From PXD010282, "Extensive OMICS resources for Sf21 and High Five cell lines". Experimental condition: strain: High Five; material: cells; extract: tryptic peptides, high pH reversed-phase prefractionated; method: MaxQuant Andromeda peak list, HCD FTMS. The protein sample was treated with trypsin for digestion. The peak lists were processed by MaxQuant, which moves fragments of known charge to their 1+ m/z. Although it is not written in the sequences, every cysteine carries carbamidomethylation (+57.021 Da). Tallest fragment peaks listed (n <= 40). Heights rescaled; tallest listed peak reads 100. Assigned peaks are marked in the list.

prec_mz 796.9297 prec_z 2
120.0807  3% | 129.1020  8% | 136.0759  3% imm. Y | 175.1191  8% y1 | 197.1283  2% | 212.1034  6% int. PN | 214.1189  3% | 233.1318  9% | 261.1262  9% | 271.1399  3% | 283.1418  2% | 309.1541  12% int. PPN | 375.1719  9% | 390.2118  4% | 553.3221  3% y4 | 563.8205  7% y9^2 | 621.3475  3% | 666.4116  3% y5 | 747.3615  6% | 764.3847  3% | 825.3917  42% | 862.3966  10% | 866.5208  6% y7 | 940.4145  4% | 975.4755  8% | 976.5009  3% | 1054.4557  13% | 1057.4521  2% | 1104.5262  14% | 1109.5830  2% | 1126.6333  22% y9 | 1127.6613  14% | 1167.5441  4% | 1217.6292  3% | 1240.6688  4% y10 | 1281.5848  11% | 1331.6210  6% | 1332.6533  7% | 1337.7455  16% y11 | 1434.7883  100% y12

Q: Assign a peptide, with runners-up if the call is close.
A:
1. SAPPNPYSIILQHR: 99%

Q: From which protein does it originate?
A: phosphoinositide 5-phosphatase (SFRICE_007620, A0A2H1VAR9, Spodoptera frugiperda), residues 911 to 924; number of other genes with the same peptide: 2.

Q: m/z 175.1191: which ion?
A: The annotation at m/z 175.1191 is y1, which stands for the last residue (R), charge 1+.

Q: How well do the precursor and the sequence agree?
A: theoretical_mz=796.9308; error=-1.4 ppm.

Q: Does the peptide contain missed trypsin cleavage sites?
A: None.